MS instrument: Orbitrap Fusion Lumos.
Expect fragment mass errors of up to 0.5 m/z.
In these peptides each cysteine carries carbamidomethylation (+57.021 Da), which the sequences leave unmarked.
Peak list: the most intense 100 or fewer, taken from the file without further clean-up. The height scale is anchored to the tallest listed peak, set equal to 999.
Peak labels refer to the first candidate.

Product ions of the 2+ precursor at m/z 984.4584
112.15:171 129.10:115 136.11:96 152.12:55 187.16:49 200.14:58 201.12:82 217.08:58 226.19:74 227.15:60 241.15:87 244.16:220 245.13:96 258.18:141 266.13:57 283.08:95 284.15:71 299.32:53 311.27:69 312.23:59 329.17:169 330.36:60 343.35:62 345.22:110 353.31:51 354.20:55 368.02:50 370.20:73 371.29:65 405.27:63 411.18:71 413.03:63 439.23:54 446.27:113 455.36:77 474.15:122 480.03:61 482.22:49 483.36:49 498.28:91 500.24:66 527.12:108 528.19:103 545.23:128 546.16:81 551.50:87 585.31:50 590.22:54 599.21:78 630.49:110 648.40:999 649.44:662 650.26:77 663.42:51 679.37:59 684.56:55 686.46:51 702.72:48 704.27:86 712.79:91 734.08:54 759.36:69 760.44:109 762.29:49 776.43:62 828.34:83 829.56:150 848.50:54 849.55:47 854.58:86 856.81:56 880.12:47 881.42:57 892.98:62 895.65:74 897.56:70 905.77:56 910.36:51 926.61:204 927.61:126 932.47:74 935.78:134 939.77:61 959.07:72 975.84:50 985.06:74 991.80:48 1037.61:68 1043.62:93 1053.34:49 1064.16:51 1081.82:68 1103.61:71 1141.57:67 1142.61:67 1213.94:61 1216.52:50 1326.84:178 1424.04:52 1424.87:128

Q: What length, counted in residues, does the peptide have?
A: Number of residues: 18.

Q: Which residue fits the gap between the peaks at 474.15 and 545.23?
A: For a gap of 71.08, the match is alanine (A), with residue mass 71.04.

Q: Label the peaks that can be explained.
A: 244.16 y2+ +PK | 551.50 y5+ +PPL | 648.40 y6+ +P | 829.56 y7+ +T[Phospho] | 926.61 y8+ +P | 1141.57 y10+ +SQ | 1326.84 y12+ +NA | 712.79 y13++ +P | 217.08 b2+ +TD | 345.22 b3+ +Q | 474.15 b4+ +E | 545.23 b5+ +A | 129.10 y1-H2O+ | 226.19 y2-H2O+ | 630.49 y6-H2O+ | 828.34 y8-H3PO4+ | 1037.61 y9-NH3+ | 1043.62 y10-H3PO4+ | 527.12 b5-H2O+ | 446.27 a4+ | 935.78 parent-H3PO4++ | 927.61 y8+ isotope

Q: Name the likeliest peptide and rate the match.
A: TDQEAPNASQPT[Phospho]PPPLPK
Assignment confidence: very likely
Also possible: TDQEAPNAS[Phospho]QPTPPPLPK - long shot